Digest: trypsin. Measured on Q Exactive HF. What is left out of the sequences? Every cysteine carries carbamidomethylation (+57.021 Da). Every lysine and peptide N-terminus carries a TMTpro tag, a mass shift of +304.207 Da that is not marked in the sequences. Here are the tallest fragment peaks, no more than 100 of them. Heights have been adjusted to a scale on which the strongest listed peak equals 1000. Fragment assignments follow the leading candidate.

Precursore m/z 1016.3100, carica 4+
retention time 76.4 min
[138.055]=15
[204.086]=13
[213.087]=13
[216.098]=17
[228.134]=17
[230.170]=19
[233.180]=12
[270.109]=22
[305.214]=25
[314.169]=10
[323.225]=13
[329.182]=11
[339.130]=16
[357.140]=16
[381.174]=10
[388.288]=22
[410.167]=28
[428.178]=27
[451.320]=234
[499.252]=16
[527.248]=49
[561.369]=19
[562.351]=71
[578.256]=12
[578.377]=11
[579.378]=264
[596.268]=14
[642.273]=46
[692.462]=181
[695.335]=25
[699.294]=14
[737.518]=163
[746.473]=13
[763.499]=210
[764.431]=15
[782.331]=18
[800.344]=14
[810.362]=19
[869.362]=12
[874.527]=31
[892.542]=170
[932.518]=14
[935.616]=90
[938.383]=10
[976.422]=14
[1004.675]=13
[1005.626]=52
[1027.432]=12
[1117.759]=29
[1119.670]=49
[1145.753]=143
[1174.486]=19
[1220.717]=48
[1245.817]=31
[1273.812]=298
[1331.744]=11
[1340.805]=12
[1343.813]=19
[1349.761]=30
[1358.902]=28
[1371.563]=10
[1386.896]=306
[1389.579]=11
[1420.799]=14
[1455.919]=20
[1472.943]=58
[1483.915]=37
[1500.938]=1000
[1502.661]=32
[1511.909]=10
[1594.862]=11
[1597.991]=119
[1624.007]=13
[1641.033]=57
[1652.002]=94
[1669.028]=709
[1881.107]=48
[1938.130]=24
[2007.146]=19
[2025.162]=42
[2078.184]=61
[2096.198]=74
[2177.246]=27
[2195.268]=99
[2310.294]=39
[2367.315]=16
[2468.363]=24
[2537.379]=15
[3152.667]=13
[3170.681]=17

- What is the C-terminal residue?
  K, that is, lysine.

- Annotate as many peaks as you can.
  213.087 int. PD; 216.098 int. TN; 228.134 int. LN; 270.109 int. PDG; 305.214 tag ion; 314.169 int. LEA; 329.182 int. TNL; 357.140 int. PDGS; 381.174 int. PAPD; 428.178 int. PDGSA; 451.320 y1; 527.248 int. PDGSAV; 561.369 y2-H2O; 562.351 y2-NH3; 579.378 y2; 692.462 y3; 737.518 b1; 746.473 y4-NH3; 763.499 y4; 874.527 y5-H2O; 892.542 y5; 935.616 b3; 1005.626 y6; 1117.759 a5; 1119.670 y7; 1145.753 b5; 1220.717 y8; 1245.817 a6; 1273.812 b6; 1331.744 y9-H2O; 1349.761 y9; 1358.902 a7; 1386.896 b7; 1420.799 y10; 1472.943 a8; 1483.915 b8-NH3; 1500.938 b8; 1594.862 y12; 1597.991 b9; 1641.033 a10; 1652.002 b10-NH3; 1669.028 b10; 1881.107 b12; 1938.130 b13; 2007.146 b14-H2O; 2025.162 b14; 2078.184 b15-H2O; 2096.198 b15; 2177.246 b16-H2O; 2195.268 b16; 2310.294 b17; 2367.315 b18; 2468.363 b19; 2537.379 b20-H2O; 3152.667 b26-H2O; 3170.681 b26

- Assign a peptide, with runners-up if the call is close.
  KPTPIQLNPAPDGSAVN(+0.98)GTSSAETNLEALQK - 0.98

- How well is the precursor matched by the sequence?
  Against the calculated m/z of 1016.3098, the error is +0.2 ppm.

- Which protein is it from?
  Dual specificity mitogen-activated protein kinase kinase 1 (Map2k1, Q01986), residues 5 to 35.